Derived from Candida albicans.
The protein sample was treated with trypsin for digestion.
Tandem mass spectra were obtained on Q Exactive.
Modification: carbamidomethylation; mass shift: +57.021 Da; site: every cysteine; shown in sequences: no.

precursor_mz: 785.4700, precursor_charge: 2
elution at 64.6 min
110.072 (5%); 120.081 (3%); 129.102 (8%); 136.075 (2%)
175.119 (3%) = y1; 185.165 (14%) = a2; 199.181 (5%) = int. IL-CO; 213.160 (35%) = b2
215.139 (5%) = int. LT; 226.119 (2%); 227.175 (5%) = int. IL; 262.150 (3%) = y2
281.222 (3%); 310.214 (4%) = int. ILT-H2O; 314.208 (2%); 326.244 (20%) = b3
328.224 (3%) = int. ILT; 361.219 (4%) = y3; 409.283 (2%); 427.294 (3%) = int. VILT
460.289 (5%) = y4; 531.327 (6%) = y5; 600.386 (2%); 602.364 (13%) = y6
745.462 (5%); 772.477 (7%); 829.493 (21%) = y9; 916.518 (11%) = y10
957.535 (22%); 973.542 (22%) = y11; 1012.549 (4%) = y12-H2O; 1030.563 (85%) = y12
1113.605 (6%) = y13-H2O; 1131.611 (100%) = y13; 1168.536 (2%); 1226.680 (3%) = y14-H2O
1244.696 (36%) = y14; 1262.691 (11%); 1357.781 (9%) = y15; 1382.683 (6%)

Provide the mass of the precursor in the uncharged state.
By the relation M = (m/z − 1.00728) × 2, M is 1568.925 Da.

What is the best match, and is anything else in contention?
LVILTGGSGGLAAVVSR [very strong, 99%]

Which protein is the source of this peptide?
D-arabinitol 2-dehydrogenase [ribulose-forming] (ARD, A0A1D8PPB1), residues 21 to 37.

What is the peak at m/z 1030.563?
m/z 1030.563 corresponds to y12, i.e. the last 12 residues (GGSGGLAAVVSR), charge 1+.

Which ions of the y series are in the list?
y1, y2, y3, y4, y5, y6, y9, y10, y11, y12, y13, y14 and y15.

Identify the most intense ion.
The peak at m/z 1131.611 is assigned to y13, which represents the last 13 residues (TGGSGGLAAVVSR), charge 1+.